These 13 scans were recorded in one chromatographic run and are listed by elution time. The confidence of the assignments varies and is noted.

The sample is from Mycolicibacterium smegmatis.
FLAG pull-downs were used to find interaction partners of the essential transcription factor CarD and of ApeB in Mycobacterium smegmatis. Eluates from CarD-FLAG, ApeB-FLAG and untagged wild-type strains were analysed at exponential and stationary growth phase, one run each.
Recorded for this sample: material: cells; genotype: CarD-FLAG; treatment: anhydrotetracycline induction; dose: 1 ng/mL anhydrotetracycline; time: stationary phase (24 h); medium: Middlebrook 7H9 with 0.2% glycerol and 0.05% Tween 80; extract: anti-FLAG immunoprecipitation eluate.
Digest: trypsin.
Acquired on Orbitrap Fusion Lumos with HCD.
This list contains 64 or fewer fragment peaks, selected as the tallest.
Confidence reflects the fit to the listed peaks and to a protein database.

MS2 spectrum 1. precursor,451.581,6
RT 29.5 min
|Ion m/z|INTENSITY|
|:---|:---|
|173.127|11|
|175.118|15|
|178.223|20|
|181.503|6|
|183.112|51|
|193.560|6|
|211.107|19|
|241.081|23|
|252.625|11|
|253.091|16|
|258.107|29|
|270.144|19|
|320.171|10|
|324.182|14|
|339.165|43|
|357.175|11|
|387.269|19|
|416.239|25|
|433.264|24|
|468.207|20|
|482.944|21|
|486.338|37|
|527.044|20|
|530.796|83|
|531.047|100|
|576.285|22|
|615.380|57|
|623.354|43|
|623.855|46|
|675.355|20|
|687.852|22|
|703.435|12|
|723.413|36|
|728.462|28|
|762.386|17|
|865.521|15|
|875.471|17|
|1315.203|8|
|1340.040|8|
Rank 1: EVQEVYRAQGVSIHDKHIEVIVR
Probability: 0.90
Runners-up: none
Chemical formula: C119H194N36O36; Backbone bonds with an ion: 9 of 22; Residues the ladder does not order: E1-Q3, E4-V11, S12-I13, H14-K16, I21-V22
Assignments: 175.118 (y1), 211.107 (b2-H2O), 339.165 (b3-H2O), 357.175 (b3), 387.269 (y3), 433.264 (y7 2+), 468.207 (b4-H2O), 486.338 (y4), 615.380 (y5), 623.354 (y10 2+), 623.855 (y10 2+ iso1), 723.413 (y12 2+), 728.462 (y6), 865.521 (y7)

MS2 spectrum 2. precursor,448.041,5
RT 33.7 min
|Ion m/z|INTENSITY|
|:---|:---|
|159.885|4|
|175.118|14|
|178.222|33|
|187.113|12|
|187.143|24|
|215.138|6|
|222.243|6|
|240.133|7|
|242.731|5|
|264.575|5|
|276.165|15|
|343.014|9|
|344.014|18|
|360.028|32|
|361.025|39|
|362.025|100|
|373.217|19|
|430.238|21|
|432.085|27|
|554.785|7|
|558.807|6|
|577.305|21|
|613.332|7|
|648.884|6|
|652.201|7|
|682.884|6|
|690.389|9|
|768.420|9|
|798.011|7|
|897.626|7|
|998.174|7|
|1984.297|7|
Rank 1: TLKPEKDGLFC[+57.0215]EKIFGPTR
Probability: 0.90
Runners-up: none
Chemical formula: C101H162N26O29S; Backbone bonds with an ion: 7 of 18; Residues the ladder does not order: T1-L2, K3-K13
Assignments: 175.118 (y1), 187.113 (y3 2+), 187.143 (a2), 215.138 (b2), 276.165 (y2), 373.217 (y3), 430.238 (y4), 577.305 (y5), 690.389 (y6)

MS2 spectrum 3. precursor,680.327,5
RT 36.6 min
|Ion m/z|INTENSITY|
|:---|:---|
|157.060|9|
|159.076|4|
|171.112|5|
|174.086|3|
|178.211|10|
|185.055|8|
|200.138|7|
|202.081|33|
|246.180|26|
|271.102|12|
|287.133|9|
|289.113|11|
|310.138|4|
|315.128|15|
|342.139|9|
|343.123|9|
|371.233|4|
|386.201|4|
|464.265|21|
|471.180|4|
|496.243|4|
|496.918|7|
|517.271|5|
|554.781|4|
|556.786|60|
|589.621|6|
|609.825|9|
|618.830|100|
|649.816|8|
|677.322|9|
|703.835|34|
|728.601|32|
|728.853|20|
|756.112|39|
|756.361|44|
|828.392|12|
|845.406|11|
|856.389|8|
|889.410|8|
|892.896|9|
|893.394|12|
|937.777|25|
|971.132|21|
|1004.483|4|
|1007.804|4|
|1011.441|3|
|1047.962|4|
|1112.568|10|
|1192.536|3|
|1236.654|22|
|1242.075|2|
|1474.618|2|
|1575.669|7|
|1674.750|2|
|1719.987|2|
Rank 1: SNSAQVTDIEQNKTDFMHDPPDADRLPEVK
Probability: 0.90
Runners-up: none
Chemical formula: C143H225N41O53S; Backbone bonds with an ion: 9 of 29; Residues the ladder does not order: S1-N2, A4-V6, T7-D15, F16-M17, H18-D19, P20-D22, A23-D24, R25-E28, V29-K30
Assignments: 159.076 (int(SA)), 174.086 (a2), 185.055 (b2-NH3), 202.081 (b2), 246.180 (y2), 271.102 (b3-H2O), 287.133 (int(SAQ)), 289.113 (b3), 310.138 (int(DPP)), 342.139 (b4-H2O), 343.123 (b4-NH3), 371.233 (y6 2+), 386.201 (int(SAQV)), 464.265 (y8 2+), 471.180 (b5-NH3), 496.918 (y13 3+), 589.621 (y15 3+), 609.825 (y11-H2O 2+), 618.830 (y11 2+), 937.777 (y24 3+), 1236.654 (y11)

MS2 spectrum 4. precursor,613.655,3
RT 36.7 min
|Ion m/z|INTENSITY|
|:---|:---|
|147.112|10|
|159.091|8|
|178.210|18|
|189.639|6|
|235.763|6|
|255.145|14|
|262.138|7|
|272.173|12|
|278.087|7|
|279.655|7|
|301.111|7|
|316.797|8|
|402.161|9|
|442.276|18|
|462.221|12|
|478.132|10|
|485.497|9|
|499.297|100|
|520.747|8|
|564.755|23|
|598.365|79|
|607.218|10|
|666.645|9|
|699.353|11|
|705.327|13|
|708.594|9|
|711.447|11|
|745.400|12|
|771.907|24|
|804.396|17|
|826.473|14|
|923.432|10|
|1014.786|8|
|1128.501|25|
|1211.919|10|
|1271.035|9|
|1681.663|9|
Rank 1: TFHQGGVTGGADIVGGLPR
Probability: 0.90
Runners-up: none
Chemical formula: C80H127N25O25; Backbone bonds with an ion: 6 of 18; Residues the ladder does not order: T1-A11, G16-L17, P18-R19
Assignments: 255.145 (y2-NH3), 272.173 (y2), 301.111 (int(GGAD)), 442.276 (y4), 499.297 (y5), 564.755 (b12 2+), 598.365 (y6), 711.447 (y7), 826.473 (y8), 1128.501 (b12)

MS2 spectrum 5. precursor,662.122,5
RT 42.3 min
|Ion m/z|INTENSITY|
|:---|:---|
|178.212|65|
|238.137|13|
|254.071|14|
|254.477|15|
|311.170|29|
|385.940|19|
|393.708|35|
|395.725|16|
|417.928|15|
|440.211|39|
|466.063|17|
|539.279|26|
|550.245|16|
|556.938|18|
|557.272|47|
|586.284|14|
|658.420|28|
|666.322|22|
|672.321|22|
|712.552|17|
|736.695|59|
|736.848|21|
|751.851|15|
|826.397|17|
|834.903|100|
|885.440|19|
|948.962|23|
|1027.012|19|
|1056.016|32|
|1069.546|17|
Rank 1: LHEGQTSM[+15.9949]TVPGGVEVPVEVDDIDHFGNRR
Probability: 0.60
Runners-up: anything else 0.40
Assignments: 311.170 (int(VPGG)), 393.708 (y6 2+), 440.211 (int(PGGVE)), 539.279 (int(PGGVEV)), 556.938 (y14 3+), 586.284 (y27 5+), 666.322 (b6), 672.321 (y11 2+), 736.848 (y12 2+), 826.397 (y14-NH3 2+), 834.903 (y14 2+), 948.962 (y16 2+), 1027.012 (y18 2+)

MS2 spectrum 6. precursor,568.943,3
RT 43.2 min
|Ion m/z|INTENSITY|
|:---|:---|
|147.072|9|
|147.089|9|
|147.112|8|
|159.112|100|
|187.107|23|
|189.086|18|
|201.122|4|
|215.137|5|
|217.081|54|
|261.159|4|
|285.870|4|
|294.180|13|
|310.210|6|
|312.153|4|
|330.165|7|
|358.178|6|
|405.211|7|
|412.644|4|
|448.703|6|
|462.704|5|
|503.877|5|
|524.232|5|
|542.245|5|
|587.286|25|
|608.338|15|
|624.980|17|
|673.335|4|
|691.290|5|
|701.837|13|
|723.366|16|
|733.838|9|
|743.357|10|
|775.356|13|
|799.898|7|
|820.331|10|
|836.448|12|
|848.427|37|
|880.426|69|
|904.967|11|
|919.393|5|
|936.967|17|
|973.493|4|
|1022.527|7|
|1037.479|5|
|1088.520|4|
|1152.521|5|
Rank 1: SEETLLIVEDDADQK
Probability: 0.90
Runners-up: none
Chemical formula: C71H117N17O31; Backbone bonds with an ion: 6 of 14; Residues the ladder does not order: S1-E2, E3-L6, D10-Q14
Assignments: 147.112 (y1), 189.086 (a2), 217.081 (b2), 542.245 (b5-H2O), 673.335 (b6), 691.290 (y6), 820.331 (y7), 919.393 (y8)

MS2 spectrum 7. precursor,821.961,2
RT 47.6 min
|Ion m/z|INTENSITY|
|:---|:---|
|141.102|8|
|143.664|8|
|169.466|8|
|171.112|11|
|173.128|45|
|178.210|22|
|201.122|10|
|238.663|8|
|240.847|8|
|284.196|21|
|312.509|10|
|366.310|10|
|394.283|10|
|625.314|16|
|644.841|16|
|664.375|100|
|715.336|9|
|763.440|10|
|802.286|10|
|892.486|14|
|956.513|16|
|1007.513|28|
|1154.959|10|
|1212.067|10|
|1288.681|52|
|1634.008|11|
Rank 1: IGLAPALDEVPPPTPR
Probability: 0.90
Runners-up: none
Chemical formula: C75H123N19O22; Backbone bonds with an ion: 7 of 15; Residues the ladder does not order: I1-G2, P5-L7, P11-R16
Assignments: 171.112 (b2), 284.196 (b3), 625.314 (int(PALDEV)), 644.841 (y12 2+), 664.375 (y6), 763.440 (y7), 892.486 (y8), 1007.513 (y9), 1288.681 (y12)

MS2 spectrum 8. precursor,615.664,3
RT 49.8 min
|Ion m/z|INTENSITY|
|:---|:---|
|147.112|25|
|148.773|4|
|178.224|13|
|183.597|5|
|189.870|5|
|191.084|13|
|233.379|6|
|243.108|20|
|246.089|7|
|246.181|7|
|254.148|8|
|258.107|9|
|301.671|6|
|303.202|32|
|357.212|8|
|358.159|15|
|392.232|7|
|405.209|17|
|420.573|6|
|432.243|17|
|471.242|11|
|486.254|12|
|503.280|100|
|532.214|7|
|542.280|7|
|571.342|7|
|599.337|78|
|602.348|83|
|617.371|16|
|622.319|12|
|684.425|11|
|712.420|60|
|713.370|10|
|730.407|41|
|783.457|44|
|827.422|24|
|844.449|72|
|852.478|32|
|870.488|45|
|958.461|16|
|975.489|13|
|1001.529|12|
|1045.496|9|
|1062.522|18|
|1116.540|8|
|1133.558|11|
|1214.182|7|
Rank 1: KIDEIIASMNQVAEGVK
Probability: 0.99
Runners-up: none
Chemical formula: C79H137N21O27S; Backbone bonds with an ion: 14 of 16; Residues the ladder does not order: K1-D3
Assignments: 147.112 (y1), 243.108 (int(NQ)), 246.089 (int(MN)), 246.181 (y2), 258.107 (int(AEG)), 303.202 (y3), 357.212 (b3), 358.159 (int(IDE)), 392.232 (b7 2+), 432.243 (y4), 471.242 (int(IDEI)), 486.254 (b4), 503.280 (y5), 571.342 (a5), 599.337 (b5), 602.348 (y6), 622.319 (b11 2+), 684.425 (a6), 712.420 (b6), 730.407 (y7), 783.457 (b7), 827.422 (y8-NH3), 844.449 (y8), 852.478 (b8-H2O), 870.488 (b8), 958.461 (y9-NH3), 975.489 (y9), 1001.529 (b9), 1045.496 (y10-NH3), 1062.522 (y10), 1116.540 (y11-NH3), 1133.558 (y11)

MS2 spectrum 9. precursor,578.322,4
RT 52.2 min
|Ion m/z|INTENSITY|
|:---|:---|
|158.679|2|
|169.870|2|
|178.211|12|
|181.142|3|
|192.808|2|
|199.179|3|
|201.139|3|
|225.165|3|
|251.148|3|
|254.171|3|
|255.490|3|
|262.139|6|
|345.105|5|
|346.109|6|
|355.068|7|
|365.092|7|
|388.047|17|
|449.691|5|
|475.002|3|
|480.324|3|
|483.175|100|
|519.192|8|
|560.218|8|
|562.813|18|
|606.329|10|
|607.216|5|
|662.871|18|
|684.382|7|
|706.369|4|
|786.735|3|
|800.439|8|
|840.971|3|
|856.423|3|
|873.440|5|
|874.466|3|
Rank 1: ILMLSSNNILSPASGKPLAMPR
Probability: 0.60
Runners-up: anything else 0.40
Assignments: 199.179 (a2), 562.813 (y11 2+), 606.329 (y12 2+), 662.871 (y13 2+), 684.382 (y6), 856.423 (b8-NH3), 873.440 (b8)

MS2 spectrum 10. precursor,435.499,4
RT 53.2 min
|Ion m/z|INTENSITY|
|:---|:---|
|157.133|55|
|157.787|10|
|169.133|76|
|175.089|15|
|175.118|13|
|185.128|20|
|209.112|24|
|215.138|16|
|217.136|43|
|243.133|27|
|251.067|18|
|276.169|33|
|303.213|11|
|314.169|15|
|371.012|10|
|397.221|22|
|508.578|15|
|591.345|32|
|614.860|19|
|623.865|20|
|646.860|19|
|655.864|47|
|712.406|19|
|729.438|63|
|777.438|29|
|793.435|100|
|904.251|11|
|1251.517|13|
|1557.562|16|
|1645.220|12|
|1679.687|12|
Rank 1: LMALELFKPFVM[+15.9949]KR
Probability: 0.90
Runners-up: none
Chemical formula: C82H135N19O18S2; Backbone bonds with an ion: 6 of 13; Residues the ladder does not order: L1-A3, L6-K8, P9-M12
Assignments: 175.118 (y1), 217.136 (a2), 303.213 (y2), 314.169 (int(ALE)), 397.221 (y6 2+), 591.345 (y9 2+), 623.865 (y10-CH4SO 2+), 646.860 (y10-H2O 2+), 655.864 (y10 2+), 712.406 (y11 2+), 729.438 (y6-CH4SO), 793.435 (y6)

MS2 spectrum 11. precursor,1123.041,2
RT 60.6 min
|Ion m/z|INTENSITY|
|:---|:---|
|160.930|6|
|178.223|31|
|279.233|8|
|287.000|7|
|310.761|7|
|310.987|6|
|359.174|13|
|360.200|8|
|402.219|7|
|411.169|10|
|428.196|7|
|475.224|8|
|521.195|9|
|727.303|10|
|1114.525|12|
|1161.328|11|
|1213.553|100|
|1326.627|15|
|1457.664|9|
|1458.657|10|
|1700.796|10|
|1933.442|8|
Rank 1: QMVSVATAMIPFLEHDDANR
Probability: 0.90
Runners-up: none
Chemical formula: C96H153N27O31S2; Backbone bonds with an ion: 8 of 19; Residues the ladder does not order: Q1-V3, S4-V5, A6-A8, P11-E14, H15-D16, A18-R20
Assignments: 359.174 (b3), 360.200 (y3), 428.196 (b4-H2O), 475.224 (y4), 727.303 (y6), 1114.525 (precursor-NH3 2+), 1213.553 (y10), 1326.627 (y11), 1457.664 (y12), 1458.657 (y12 iso1), 1700.796 (y15)

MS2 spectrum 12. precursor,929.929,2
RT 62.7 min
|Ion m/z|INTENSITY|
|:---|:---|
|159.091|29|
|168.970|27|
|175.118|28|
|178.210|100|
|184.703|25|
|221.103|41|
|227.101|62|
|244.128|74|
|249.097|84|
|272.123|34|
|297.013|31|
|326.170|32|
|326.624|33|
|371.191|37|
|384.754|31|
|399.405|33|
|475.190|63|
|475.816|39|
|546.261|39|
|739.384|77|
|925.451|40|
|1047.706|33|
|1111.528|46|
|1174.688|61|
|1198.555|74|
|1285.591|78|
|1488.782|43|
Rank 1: [-17.0265]-QHPEVSSWADFFAAQR
Probability: 0.99
Runners-up: none
Chemical formula: C85H115N23O25; Backbone bonds with an ion: 8 of 15; Residues the ladder does not order: Q1-H2, P3-E4, A9-D10, F11-Q15
Assignments: 159.091 (imm(W)), 175.118 (y1), 221.103 (a2), 227.101 (int(PE)), 249.097 (b2), 326.170 (int(PEV)), 475.190 (b4), 739.384 (y6), 925.451 (y8), 1111.528 (y9), 1198.555 (y10), 1285.591 (y11)

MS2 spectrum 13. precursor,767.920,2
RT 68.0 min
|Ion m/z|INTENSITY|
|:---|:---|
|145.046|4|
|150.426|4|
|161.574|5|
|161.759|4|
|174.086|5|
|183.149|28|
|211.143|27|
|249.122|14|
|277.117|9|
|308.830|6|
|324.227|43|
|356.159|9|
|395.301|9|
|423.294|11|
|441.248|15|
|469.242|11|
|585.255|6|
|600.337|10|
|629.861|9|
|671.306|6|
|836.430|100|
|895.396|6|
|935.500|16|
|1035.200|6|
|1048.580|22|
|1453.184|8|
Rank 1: EFPILVPTGVGFMK
Probability: 0.90
Runners-up: none
Chemical formula: C74H115N15O18S; Backbone bonds with an ion: 4 of 13; Residues the ladder does not order: E1-F2, P3-I4, P7-K14
Assignments: 183.149 (int(PI-CO)), 211.143 (int(PI)), 249.122 (a2), 277.117 (b2), 324.227 (int(PIL)), 356.159 (b3-H2O), 423.294 (int(PILV)), 469.242 (b4-H2O), 600.337 (b5), 629.861 (y12 2+), 836.430 (y8), 935.500 (y9), 1048.580 (y10)